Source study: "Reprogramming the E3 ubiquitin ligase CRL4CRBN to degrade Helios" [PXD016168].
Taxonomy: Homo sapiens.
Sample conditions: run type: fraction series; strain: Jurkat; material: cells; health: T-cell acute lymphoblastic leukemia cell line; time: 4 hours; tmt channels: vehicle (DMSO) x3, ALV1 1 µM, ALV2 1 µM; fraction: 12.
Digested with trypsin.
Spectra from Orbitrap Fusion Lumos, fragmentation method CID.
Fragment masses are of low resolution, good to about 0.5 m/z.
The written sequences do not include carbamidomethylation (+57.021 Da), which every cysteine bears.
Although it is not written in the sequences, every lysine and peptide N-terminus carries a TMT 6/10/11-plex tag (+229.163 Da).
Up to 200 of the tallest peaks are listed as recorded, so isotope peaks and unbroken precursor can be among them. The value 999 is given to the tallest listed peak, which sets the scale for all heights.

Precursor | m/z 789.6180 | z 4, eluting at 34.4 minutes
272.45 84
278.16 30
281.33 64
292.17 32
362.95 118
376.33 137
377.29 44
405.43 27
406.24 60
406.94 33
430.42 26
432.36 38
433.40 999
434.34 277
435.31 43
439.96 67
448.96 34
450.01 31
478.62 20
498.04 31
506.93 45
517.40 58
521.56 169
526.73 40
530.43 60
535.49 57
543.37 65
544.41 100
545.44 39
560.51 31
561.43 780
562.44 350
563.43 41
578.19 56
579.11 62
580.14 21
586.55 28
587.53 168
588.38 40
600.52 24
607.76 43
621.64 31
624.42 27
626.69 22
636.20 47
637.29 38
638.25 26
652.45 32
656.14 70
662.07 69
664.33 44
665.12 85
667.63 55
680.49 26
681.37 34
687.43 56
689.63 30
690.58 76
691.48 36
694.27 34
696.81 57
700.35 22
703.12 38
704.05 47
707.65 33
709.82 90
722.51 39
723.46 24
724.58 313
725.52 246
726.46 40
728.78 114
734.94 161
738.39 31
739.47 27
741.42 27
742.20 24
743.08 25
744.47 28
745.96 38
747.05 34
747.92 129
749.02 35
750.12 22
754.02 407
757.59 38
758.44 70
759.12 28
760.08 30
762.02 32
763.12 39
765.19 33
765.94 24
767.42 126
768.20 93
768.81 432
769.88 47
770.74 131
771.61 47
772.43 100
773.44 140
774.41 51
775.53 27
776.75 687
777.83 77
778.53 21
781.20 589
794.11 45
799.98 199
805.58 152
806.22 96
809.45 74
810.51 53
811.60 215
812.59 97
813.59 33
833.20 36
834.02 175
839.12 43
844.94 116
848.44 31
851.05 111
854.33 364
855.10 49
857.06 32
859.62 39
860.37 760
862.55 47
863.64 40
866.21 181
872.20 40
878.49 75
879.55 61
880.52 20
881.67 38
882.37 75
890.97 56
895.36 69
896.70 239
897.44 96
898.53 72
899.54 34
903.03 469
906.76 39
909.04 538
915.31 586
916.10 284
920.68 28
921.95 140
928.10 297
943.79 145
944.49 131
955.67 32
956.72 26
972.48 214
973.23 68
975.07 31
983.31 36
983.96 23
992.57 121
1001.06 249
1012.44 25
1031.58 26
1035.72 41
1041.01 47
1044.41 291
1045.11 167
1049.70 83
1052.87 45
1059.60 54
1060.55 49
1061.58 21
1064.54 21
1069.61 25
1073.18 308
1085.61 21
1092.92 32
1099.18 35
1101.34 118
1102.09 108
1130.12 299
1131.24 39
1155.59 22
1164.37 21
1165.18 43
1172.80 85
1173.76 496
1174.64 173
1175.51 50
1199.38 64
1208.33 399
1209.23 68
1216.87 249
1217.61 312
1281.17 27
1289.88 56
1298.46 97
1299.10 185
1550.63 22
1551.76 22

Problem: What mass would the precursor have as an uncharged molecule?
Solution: (m/z − 1.00728) × 4 = 3154.443 Da.

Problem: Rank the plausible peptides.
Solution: SYGSGGASYNPGSHGGYGGGSGGGSSYQGK, confident, 99%

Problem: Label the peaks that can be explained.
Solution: y4^2+ 362.95 | y1 376.33 | y1 M+1 377.29 | y2 433.40 | y2 M+1 434.34 | y3-NH3 544.41 | y3-NH3 M+1 545.44 | y3 561.43 | y3 M+1 562.44 | b10^2+ 587.53 | b4 624.42 | b5 681.37 | y4 724.58 | b6 738.39 | b14^2+ 776.75 | b7 809.45 | y5 811.60 | y5 M+1 812.59 | y26^3+ 844.94 | b8 896.70 | y18^2+ or b17^2+ 915.31 | y19^2+ or b18^2+ 943.79 | y7 955.67 | b21^2+ 1044.41 | b9 1059.60 | y9 1069.61 | b23^2+ 1101.34 | b26^2+ 1216.87 | b27^2+ 1298.46

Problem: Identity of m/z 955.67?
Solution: The annotation at m/z 955.67 is y7, which stands for the last 7 residues (GSSYQGK), charge 1+.

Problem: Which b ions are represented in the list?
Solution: b4, b5, b6, b7, b8, b9, b10, b14, b21, b23, b26 and b27.